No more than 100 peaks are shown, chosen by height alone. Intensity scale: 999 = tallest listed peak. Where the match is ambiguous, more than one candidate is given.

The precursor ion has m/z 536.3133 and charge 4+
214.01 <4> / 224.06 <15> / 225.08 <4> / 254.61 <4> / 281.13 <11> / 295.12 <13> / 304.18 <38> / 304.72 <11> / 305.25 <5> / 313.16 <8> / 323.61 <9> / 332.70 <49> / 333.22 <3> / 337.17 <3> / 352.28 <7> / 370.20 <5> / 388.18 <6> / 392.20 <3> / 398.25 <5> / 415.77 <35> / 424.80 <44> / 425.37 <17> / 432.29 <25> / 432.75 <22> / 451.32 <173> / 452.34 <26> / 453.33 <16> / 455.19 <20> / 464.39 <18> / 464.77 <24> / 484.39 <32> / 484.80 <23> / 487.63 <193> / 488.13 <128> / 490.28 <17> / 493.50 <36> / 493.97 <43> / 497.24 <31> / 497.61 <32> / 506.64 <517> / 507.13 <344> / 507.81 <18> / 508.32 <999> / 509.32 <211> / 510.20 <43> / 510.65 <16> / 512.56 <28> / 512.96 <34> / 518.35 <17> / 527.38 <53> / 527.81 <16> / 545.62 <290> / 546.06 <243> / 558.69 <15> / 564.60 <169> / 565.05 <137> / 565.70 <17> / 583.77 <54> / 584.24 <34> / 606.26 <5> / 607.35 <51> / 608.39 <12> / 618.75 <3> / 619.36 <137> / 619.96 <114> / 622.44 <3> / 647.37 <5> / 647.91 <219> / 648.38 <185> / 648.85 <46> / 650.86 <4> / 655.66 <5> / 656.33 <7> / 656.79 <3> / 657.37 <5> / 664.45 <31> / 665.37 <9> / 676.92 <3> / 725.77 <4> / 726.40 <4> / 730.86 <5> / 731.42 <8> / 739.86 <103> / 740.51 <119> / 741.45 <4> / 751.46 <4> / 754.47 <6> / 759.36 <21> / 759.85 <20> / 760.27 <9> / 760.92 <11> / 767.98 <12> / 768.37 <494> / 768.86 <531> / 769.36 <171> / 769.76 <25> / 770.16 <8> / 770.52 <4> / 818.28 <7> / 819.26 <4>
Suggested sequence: (tmtpro)-RPGGSFIFAGPSGVGK(tmtpro)
Match probability: 99%
Modifications: a TMTpro tag on the N-terminus and a TMTpro tag on K16
Chemical formula: C86[13C]14H158N22[15N]4O25
Theoretical neutral mass: 2141.2243 Da
Cleavages seen: 5 of 15
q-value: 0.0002
Precursor neutral mass: 2141.224 Da
Residues whose order the peaks leave open: R1-G10, P11-S12
Peak labels:
y1	451.32
y1 M+1	452.34
y2	508.32
y2 M+1	509.32
y3	607.35
y3 M+1	608.39
b9++ or y10++	619.36
b10++	647.91
y4	664.45
y4 M+1	665.37
b12++	739.86
b13++	768.86

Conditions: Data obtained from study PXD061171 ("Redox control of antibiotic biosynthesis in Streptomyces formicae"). Source organism: Streptomyces formicae. Sample conditions: material: whole-cell biomass; medium: SFM agar; time: 5 days growth. Enzyme: trypsin. Mass spectrometer Orbitrap Eclipse, fragmentation CID. Fragment tolerance: 0.5 m/z.